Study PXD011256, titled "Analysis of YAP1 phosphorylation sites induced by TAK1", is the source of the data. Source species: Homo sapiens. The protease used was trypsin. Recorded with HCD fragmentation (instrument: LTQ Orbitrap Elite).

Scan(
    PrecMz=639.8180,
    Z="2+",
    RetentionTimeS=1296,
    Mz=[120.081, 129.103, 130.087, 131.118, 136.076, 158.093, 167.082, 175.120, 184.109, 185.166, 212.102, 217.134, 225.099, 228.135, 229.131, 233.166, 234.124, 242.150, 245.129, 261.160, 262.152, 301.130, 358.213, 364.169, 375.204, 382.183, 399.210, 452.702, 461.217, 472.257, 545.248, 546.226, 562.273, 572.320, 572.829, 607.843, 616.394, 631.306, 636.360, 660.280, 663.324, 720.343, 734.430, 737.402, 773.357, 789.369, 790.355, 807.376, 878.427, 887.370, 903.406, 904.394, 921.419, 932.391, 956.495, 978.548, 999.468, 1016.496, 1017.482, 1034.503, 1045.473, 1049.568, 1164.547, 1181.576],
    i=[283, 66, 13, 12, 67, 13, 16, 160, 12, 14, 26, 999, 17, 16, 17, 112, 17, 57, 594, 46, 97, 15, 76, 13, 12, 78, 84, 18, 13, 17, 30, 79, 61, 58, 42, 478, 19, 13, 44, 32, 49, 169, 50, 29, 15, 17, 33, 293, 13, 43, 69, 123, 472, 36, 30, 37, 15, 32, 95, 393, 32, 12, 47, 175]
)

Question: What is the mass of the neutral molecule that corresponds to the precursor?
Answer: Mass (neutral) 1277.621 Da, computed as (m/z − 1.00728) × 2.

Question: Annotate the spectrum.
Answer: immonium F (120.081), immonium Y (136.076), y1-NH3 (158.093), y1 (175.120), a2 (217.134), int. HS (225.099), int. LN (228.135), int. FL-CO (233.166), b2 (245.129), int. FL (261.160), y2 (262.152), int. YH (301.130), b3 (358.213), int. FLN (375.204), y3-NH3 (382.183), y3 (399.210), y8-NH3 2+ (452.702), y8 2+ (461.217), b4 (472.257), y4-NH3 (545.248), y4 (562.273), precursor-NH3 2+ (631.306), y5 (663.324), y6 (720.343), y7-H2O (789.369), y7-NH3 (790.355), y7 (807.376), y8-H2O (903.406), y8-NH3 (904.394), y8 (921.419), b9-H2O (999.468), y9-H2O (1016.496), b9 (1017.482), y9 (1034.503), y10-NH3 (1164.547), y10 (1181.576)

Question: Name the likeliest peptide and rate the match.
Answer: PFLNSGTYHSR (almost certain, 99%)

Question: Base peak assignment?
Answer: m/z 217.134 = a2; the first 2 residues (PF), charge 1+, minus CO.